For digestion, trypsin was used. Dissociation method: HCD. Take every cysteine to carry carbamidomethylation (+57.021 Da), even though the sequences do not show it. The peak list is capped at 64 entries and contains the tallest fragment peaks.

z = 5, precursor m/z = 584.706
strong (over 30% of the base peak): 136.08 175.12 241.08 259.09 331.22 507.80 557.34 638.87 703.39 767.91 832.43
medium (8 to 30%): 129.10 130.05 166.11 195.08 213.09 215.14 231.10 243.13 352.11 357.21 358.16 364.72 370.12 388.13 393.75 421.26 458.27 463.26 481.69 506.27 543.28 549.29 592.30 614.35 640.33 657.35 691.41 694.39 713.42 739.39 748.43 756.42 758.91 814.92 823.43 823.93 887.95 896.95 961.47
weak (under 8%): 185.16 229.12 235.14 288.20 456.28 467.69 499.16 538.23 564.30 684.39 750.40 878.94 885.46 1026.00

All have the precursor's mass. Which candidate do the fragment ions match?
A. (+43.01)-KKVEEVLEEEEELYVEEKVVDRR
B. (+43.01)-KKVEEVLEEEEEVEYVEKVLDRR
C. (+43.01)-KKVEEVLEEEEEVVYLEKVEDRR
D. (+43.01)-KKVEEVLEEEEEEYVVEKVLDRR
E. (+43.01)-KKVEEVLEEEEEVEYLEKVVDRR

Answer: D
Matched fragment ions of the b and y series: 13 for A, 15 for B, 12 for C, 17 for D and 13 for E.

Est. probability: 0.99
Assigned peaks: imm Y at 136.08, y2++ at 166.11, y1+ at 175.12, internal LE-CO at 215.14, internal VE at 229.12, internal EE-CO at 231.10, internal EE-H2O at 241.08, internal LE at 243.13, internal EE at 259.09, y2+ at 331.22, internal KVE at 357.21, internal VEE at 358.16, internal EEE-H2O at 370.12, internal EEE at 388.13, y6++ at 393.75, internal VVEK at 456.28, y7++ at 458.27, y8++ at 507.80, y9++ at 557.34, b9++ at 564.30, y10++ at 638.87, b5-NH3+ at 640.33, b5+ at 657.35, y11-H2O++ at 694.39, y11++ at 703.39, b6-NH3+ at 739.39, b6+ at 756.42, y12-H2O++ at 758.91, y12++ at 767.91, y13-H2O++ at 823.43, y13-NH3++ at 823.93, y13++ at 832.43, y14-H2O++ at 887.95, y14++ at 896.95, y15++ at 961.47, y16++ at 1026.00